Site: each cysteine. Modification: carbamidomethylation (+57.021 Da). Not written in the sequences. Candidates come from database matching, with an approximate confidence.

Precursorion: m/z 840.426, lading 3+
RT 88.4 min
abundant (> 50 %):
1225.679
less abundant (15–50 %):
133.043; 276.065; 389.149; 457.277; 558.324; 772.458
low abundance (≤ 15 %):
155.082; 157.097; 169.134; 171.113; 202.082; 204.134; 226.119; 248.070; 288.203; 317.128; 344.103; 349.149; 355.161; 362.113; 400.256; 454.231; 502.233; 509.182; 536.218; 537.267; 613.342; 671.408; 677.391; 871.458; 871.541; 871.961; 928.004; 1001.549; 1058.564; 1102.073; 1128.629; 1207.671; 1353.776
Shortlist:
- GVCSNFLCDLKPGAEVTITGPVGK (99%)
Modifications: only the fixed ones
Formula: C109H179N29O35S2
Monoisotopic mass: 2518.2560 Da
Backbone bonds with an ion: 14 of 23
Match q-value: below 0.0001
Protein: Ferredoxin--NADP reductase, chloroplastic (KK1_013115, A0A151TIC0)
Observed mass: 2518.256 Da
Stretches of unproven order: G1-V2, N5-F6, C8-L10, G13-V16, P21-V22, G23-K24
Assignments: immonium C(cam) (133.043) | internal-PG (155.082) | b2 (157.097) | internal-SN (202.082) | y2 (204.134) | internal-PGA (226.119) | internal-CS (248.070) | internal-CD (276.065) | b3 (317.128) | internal-CSN-H2O (344.103) | internal-SNF (349.149) | internal-PGAE (355.161) | internal-CSN (362.113) | internal-LCD (389.149) | y4 (400.256) | internal-PGAEV (454.231) | y5 (457.277) | internal-LCDL (502.233) | internal-CSNF (509.182) | internal-FLCD (536.218) | y6 (558.324) | y13++ (613.342) | y7 (671.408) | y14++ (677.391) | y8 (772.458) | y17++ (871.458) | y17++ 13C (871.961) | y18++ (928.004) | y20++ (1058.564) | y21++ (1102.073) | y12 (1128.629) | y13-H2O (1207.671) | y13 (1225.679) | y14 (1353.776)

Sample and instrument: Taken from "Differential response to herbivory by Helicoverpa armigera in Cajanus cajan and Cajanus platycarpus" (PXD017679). The analysed material came from Cajanus cajan. Experimental condition: material: leaf. Proteins were proteolysed with trypsin. The experiment used Q Exactive HF as its mass spectrometer.